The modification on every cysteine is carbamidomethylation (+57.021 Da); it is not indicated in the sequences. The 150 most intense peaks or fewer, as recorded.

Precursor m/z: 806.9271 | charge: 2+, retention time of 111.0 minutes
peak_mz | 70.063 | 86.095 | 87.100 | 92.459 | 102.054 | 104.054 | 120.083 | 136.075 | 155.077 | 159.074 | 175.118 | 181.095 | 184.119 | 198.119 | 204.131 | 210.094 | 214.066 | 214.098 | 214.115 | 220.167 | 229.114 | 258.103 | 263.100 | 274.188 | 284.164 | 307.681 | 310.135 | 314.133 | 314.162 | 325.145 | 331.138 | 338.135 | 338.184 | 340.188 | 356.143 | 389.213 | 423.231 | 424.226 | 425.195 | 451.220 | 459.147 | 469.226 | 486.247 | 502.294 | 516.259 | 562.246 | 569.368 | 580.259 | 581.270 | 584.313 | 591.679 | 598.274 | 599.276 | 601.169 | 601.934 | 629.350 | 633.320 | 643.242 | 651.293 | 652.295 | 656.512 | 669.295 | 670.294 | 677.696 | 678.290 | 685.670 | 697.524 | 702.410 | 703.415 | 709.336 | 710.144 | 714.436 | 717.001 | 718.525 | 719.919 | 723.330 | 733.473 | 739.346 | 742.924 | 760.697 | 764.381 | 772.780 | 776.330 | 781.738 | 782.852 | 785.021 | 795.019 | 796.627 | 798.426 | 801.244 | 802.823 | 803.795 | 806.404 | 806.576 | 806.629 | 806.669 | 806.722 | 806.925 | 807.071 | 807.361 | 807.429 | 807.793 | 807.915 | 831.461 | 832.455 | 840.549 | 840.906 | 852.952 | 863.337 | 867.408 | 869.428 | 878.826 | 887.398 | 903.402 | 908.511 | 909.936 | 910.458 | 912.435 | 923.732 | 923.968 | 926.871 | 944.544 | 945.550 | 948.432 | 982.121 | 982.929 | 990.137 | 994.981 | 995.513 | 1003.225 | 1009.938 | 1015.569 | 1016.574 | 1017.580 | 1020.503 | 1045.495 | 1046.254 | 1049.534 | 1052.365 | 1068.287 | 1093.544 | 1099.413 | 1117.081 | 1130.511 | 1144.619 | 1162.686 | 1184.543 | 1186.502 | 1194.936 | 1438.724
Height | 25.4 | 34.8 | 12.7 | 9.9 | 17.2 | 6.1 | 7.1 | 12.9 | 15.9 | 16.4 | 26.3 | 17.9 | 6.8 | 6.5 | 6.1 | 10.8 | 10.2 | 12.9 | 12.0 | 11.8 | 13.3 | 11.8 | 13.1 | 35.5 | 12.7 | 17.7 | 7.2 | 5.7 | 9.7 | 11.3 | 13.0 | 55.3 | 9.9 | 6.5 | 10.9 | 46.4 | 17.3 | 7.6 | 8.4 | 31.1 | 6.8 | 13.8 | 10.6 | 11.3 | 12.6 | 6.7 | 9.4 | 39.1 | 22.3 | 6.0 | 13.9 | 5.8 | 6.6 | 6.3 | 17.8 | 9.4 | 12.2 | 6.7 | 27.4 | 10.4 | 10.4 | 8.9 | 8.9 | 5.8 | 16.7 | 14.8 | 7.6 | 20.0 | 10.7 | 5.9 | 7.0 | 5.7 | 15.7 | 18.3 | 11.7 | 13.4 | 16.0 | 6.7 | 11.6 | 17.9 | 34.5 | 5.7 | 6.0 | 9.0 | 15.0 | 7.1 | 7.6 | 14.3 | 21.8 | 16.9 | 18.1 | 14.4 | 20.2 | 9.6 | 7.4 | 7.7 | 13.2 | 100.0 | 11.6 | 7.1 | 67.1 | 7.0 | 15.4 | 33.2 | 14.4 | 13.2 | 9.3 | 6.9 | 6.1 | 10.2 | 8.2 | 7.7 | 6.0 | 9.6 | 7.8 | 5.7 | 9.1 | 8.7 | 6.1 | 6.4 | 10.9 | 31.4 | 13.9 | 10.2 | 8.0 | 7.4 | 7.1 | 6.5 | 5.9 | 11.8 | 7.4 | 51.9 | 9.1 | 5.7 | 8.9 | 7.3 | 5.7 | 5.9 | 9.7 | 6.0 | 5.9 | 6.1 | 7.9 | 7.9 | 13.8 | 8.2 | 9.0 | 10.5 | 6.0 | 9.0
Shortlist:
1. EPELEALESLLDVR (confidence 99%)
Chemical formula: C70H117N17O26 | Matched intensity: 40% | From protein: Translation initiation factor 6 (eif6, I3R0W0) | Stretches of unproven order: E1-E3, S9-L10
Interpreted peaks: 70.063 = Imm-P | 86.095 = Imm-L/I | 102.054 = a1 | 175.118 = y1 | 274.188 = y2 | 338.135 = b3-H2O | 356.143 = b3 | 389.213 = y3 | 451.220 = b4-H2O | 469.226 = b4 | 502.294 = y4 | 580.259 = b5-H2O | 598.274 = b5 | 629.350 = y11++ | 651.293 = b6-H2O | 652.295 = b6-H2O 13C | 669.295 = b6 | 702.410 = y6 | 703.415 = y6 13C | 764.381 = b7-H2O | 806.925 = parent++ | 807.429 = parent++ 13C | 831.461 = y7 | 944.544 = y8 | 945.550 = y8 13C | 1015.569 = y9 | 1016.574 = y9 13C | 1017.580 = y9 13C2 | 1093.544 = b10-H2O | 1144.619 = y10 | 1438.724 = b13

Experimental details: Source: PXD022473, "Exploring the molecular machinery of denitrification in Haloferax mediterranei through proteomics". Sample species: Haloferax mediterranei ATCC 33500. Experimental condition: strain: R-4 (ATCC 33500); material: membrane fraction (detergent micelles); genotype: wild type; treatment: anaerobic with 50 mM nitrate (denitrifying); time: 6 days anaerobic incubation; medium: 20% salt water with 0.5% yeast extract; extract: Triton X-100 solubilised membrane proteins; method: reversed-phase peptide LC, positive ESI QTOF, Auto MS/MS. The digesting enzyme was trypsin. For these spectra the fragmentation method was CID.